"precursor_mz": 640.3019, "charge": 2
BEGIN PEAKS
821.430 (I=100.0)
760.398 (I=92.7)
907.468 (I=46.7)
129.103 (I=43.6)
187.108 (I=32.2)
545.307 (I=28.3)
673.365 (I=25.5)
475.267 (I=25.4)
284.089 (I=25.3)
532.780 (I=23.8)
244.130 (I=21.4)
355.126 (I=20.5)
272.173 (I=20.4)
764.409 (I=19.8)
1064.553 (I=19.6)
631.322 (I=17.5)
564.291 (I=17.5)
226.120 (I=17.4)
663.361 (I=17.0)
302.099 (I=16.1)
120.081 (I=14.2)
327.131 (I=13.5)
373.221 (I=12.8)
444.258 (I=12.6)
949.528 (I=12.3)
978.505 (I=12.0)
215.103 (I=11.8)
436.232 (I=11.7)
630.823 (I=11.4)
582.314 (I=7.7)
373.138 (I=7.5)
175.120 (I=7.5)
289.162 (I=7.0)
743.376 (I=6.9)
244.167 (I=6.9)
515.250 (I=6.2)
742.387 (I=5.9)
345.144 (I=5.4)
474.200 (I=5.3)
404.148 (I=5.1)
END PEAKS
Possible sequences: {"EGDAFSQTATPR": "99%"}
Elemental formula: C53H82N16O21
Calculated monoisotopic mass: 1278.5840 Da
Mass error: +4.1 ppm
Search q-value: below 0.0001
Protein's organism: Methanococcus maripaludis
Measured neutral mass: 1278.589 Da
Stretches of unproven order: E1-D3
Peak assignments:
m/z 760.398: y7
m/z 907.468: y8
m/z 545.307: y5
m/z 673.365: y6
m/z 284.089: b3-H2O
m/z 355.126: b4-H2O
m/z 272.173: y2
m/z 302.099: b3
m/z 120.081: immonium F
m/z 373.221: y3
m/z 444.258: y4
m/z 978.505: y9
m/z 373.138: b4
m/z 175.120: y1
m/z 743.376: y7-NH3
m/z 742.387: y7-H2O
m/z 345.144: a4
Apparently also in the isolation window: DVDKGTVQFGGR [z=2] - b2 215.103, y3 289.162, y4 436.232, b5 515.250, y5 564.291, y6 663.361, y7 764.409, y8 821.430, y9 949.528, y10 1064.553

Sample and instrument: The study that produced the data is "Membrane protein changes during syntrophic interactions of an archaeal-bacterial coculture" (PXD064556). The study covers Nitratidesulfovibrio vulgaris str. Hildenborough and Methanococcus maripaludis S2. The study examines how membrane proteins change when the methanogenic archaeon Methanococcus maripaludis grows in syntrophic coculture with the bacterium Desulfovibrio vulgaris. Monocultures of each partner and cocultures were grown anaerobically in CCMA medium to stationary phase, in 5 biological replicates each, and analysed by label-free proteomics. Conditions of this sample: material: whole cells; medium: CCMA medium, anaerobic, 37 °C; time: stationary phase. Protease: trypsin. Acquisition: HCD on Orbitrap Exploris 480.